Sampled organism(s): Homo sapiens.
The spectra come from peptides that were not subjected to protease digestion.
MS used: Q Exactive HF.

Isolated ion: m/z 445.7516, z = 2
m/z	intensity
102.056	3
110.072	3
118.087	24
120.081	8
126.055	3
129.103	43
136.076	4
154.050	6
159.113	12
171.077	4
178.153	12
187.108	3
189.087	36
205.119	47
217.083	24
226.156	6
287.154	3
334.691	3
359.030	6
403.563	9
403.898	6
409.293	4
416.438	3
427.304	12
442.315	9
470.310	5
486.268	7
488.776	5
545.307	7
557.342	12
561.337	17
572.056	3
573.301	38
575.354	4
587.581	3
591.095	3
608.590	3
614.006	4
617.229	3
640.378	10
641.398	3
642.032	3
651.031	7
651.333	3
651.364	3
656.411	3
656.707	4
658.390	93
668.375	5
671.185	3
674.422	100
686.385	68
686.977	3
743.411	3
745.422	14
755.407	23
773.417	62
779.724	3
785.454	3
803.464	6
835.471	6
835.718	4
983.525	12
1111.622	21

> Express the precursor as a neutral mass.
889.489 Da, the result of (m/z minus 1.00728) times 2.

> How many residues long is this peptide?
8 residues long.

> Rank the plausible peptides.
SEIRSISV (confidence 99%)

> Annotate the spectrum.
102.06,imm. E
118.09,y1
187.11,y2-18
189.09,a2
205.12,y2
217.08,b2
287.15,b5^2
334.69,b6-18^2
470.31,int(IRSI)
486.27,b4
545.31,a5
561.34,y5
573.30,b5
656.41,y6-18
658.39,a6
668.38,b6-18
674.42,y6
686.39,b6
745.42,a7
755.41,b7-18
773.42,b7
785.45,y7-18
803.46,y7

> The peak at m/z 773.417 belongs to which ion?
The identity of the m/z 773.417 peak is b7: the first 7 residues (SEIRSIS), charge 1+.

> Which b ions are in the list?
b2, b4, b5, b6 and b7.